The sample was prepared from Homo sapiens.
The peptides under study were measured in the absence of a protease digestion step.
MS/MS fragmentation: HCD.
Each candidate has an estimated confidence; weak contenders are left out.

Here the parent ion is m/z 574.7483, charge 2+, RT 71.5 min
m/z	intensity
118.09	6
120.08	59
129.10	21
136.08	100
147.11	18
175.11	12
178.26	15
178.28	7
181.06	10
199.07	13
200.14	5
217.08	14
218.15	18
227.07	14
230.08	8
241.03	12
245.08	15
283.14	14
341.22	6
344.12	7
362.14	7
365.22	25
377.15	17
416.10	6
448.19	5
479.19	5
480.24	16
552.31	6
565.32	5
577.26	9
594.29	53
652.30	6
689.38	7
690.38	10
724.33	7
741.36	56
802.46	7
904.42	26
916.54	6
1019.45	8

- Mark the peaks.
  - 120.08: immonium F
- 129.10: y(1)-H2O
- 136.08: immonium Y
- 147.11: y(1)
- 200.14: y(2)-H2O
- 217.08: a(2)
- 218.15: y(2)
- 227.07: b(2)-H2O
- 230.08: internal-ND
- 245.08: b(2)
- 365.22: y(3)
- 377.15: internal-FND
- 448.19: internal-NDFA
- 480.24: y(4)
- 577.26: y(5)-NH3
- 594.29: y(5)
- 724.33: y(6)-NH3
- 741.36: y(6)
- 904.42: y(7)
- 1019.45: y(8)

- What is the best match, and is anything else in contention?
    EDYFNDFAK: very strong, 99%

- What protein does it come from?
  Exocyst complex component 3 (EXOC3, O60645), residues 577 to 585.